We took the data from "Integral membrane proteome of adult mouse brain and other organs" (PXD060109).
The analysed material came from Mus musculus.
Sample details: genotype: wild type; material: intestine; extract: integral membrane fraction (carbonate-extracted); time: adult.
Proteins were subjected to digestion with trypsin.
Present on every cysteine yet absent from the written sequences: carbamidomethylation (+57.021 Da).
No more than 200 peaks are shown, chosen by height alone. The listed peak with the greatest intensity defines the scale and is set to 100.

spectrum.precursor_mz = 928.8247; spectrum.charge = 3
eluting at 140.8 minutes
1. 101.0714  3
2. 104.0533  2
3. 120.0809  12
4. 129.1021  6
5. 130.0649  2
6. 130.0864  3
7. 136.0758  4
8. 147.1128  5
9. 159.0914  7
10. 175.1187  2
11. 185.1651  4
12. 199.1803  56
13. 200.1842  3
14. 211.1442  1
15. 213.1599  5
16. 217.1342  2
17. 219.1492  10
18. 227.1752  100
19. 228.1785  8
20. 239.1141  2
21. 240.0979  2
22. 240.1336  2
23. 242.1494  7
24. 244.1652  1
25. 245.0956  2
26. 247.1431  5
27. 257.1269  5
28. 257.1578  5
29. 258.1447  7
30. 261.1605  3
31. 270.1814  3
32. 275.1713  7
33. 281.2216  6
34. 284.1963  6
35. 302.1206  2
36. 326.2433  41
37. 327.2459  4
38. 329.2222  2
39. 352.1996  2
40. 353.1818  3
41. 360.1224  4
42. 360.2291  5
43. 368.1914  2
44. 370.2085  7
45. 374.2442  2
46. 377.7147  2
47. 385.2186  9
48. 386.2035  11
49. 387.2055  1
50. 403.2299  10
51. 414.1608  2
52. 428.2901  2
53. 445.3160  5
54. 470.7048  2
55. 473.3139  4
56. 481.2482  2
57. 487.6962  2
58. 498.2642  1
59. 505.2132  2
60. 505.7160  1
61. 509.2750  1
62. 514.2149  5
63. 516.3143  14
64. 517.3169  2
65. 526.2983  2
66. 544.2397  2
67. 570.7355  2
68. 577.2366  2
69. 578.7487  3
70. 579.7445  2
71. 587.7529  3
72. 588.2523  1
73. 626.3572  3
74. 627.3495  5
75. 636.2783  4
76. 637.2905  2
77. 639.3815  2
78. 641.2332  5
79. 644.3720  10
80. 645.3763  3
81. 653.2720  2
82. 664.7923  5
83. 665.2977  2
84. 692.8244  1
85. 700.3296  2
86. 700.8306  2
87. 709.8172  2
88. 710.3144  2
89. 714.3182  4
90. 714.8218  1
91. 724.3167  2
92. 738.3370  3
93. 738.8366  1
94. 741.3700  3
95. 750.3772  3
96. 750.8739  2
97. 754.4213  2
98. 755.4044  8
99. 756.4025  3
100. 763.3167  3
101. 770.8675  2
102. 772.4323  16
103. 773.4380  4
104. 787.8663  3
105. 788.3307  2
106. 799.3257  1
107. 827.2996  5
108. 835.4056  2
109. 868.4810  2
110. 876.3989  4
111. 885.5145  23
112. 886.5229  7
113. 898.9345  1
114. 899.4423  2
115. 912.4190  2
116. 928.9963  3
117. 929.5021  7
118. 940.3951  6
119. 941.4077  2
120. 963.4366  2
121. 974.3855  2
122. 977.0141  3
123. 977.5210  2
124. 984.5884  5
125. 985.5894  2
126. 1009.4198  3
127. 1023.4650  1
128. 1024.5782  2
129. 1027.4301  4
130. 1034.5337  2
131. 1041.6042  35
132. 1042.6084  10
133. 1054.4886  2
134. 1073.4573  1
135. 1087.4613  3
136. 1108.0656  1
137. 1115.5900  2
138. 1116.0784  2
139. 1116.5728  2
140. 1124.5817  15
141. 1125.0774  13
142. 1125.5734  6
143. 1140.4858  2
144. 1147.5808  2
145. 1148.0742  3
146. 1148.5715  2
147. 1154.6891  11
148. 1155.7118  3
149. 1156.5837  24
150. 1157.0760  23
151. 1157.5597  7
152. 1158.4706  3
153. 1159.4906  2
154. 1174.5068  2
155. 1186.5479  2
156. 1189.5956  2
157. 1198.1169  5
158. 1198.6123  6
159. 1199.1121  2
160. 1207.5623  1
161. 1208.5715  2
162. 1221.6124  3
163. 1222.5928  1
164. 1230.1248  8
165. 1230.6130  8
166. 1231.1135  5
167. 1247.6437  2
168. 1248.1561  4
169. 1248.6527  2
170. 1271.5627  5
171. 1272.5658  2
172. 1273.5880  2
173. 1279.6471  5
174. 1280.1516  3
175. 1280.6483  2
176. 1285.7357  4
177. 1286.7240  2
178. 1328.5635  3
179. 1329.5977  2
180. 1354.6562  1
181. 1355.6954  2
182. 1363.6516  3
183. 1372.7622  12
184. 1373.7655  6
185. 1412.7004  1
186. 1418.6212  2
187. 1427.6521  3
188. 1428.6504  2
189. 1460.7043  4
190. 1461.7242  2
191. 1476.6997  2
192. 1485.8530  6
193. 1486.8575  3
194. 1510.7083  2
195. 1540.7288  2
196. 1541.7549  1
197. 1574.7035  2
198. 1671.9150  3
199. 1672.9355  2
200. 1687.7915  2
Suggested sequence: LLVFPM[Oxidation]DGSHWLSMLGVIQQLQQK
Est. probability: 99%
PTMs: oxidation on M6
Calculated monoisotopic mass: 2783.4503 Da
Backbone bonds with an ion: 19 of 23
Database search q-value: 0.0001
Fragment assignments:
101.0714	Q immonium
104.0533	M immonium
120.0809	F immonium
129.1021	y1-H2O
130.0864	y1-NH3
147.1128	y1
159.0914	W immonium
185.1651	internal-LV-CO
199.1803	a2
200.1842	a2 isotope
213.1599	internal-LV
219.1492	internal-VF-CO
227.1752	b2
228.1785	b2 isotope
242.1494	internal-IQ
245.0956	internal-PM[Oxidation]
247.1431	internal-VF
257.1269	internal-QQ
258.1447	y2-NH3
270.1814	internal-LGV
275.1713	y2
326.2433	b3
327.2459	b3 isotope
360.1224	internal-PM[Oxidation]D
360.2291	internal-LVF
370.2085	internal-IQQ
385.2186	y3-H2O
386.2035	y3-NH3
387.2055	internal-WLS
403.2299	y3
445.3160	a4
473.3139	b4
498.2642	internal-QQLQ
516.3143	y4
517.3169	y4 isotope
627.3495	y5-NH3
641.2332	internal-PM[Oxidation]DGSH
644.3720	y5
645.3763	y5 isotope
741.3700	b13-H2O(2+)
750.3772	b13(2+)
750.8739	b13(2+) isotope
755.4044	y6-NH3
756.4025	y6-NH3 isotope
772.4323	y6
773.4380	y6 isotope
868.4810	y7-NH3
885.5145	y7
886.5229	y7 isotope
977.0141	y17(2+)
977.5210	y17(2+) isotope
984.5884	y8
985.5894	y8 isotope
1024.5782	y9-NH3
1034.5337	y18(2+)
1041.6042	y9
1042.6084	y9 isotope
1124.5817	y20-CH4SO(2+)
1125.0774	y20-CH4SO(2+) isotope
1125.5734	y20-CH4SO(2+) 2nd isotope
1147.5808	y20-H2O(2+)
1148.0742	y20-H2O(2+) isotope
1148.5715	y20-H2O(2+) 2nd isotope
1154.6891	y10
1156.5837	y20(2+)
1157.0760	y20(2+) isotope
1198.1169	y21-CH4SO(2+)
1198.6123	y21-CH4SO(2+) isotope
1199.1121	y21-CH4SO(2+) 2nd isotope
1221.6124	y21-NH3(2+)
1230.1248	y21(2+)
1247.6437	y22-CH4SO(2+)
1248.1561	y22-CH4SO(2+) isotope
1248.6527	y22-CH4SO(2+) 2nd isotope
1279.6471	y22(2+)
1280.1516	y22(2+) isotope
1280.6483	y22(2+) 2nd isotope
1285.7357	y11
1372.7622	y12
1373.7655	y12 isotope
1412.7004	b12
1485.8530	y13
1486.8575	y13 isotope
1671.9150	y14